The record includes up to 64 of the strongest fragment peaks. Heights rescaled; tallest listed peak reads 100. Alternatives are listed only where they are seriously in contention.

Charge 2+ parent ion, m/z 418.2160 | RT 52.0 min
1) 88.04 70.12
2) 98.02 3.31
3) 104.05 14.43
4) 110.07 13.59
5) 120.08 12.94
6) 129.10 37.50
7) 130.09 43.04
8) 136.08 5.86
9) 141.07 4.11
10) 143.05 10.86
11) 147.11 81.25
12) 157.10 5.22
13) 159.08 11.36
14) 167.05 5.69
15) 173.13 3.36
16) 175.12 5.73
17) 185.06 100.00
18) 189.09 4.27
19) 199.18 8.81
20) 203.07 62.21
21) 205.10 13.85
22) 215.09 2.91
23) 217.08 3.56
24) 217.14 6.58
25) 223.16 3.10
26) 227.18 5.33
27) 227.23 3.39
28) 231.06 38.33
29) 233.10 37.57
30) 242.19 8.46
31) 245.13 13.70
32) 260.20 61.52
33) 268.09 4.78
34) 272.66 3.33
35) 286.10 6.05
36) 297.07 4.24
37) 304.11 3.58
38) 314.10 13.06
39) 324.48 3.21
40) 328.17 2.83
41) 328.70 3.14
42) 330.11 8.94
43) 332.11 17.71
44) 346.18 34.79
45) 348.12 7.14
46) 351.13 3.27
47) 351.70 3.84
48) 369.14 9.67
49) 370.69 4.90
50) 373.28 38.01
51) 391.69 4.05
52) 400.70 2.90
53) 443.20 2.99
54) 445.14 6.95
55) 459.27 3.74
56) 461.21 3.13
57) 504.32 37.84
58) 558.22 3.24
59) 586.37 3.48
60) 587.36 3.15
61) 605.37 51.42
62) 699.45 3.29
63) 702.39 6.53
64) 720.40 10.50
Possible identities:
1. DDTMLLK [confident]
Matched intensity: 76%
Backbone bonds with an ion: 6 of 6
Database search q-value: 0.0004
Source protein: 60 kDa heat shock protein, mitochondrial (hspd1, Q803B0)
Protein's organism: Danio rerio
Observed mass: 834.417 Da
Peak identities: 147.11 y1; 260.20 y2; 373.28 y3; 504.32 y4; 605.37 y5; 720.40 y6; 231.06 b2; 332.11 b3; 129.10 y1-18; 130.09 y1-17; 242.19 y2-18; 587.36 y5-18; 702.39 y6-18; 351.70 y6-18(2+); 314.10 b3-18; 445.14 b4-18; 558.22 b5-18; 88.04 a1; 203.07 a2; 304.11 a3; 189.09 DT-28 internal; 199.18 LL-28 internal; 205.10 TM-28 internal; 215.09 TM-18 internal; 217.08 DT internal; 217.14 ML-28 internal; 227.18 LL internal; 233.10 TM internal; 245.13 ML internal; 328.17 TML-18 internal; 330.11 DTM-18 internal; 346.18 TML internal; 348.12 DTM internal; 459.27 TMLL internal; 461.21 DTML internal; 104.05 M immonium

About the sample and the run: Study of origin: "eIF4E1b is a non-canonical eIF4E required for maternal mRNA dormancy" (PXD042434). The sample was taken from Danio rerio. The study asks how the germline-specific cap-binding protein eIF4E1b stores and represses maternal mRNAs in zebrafish. Interaction partners were identified by anti-GFP immunoprecipitation with mass spectrometry from oocytes and embryos expressing GFP-tagged eIF4E1b or eIF4E1c, with wild-type lysates as bead controls. TMT proteomics of embryo stages and proteomics of mutant gonads were also performed. The digest was prepared with trypsin. Fragmented by HCD.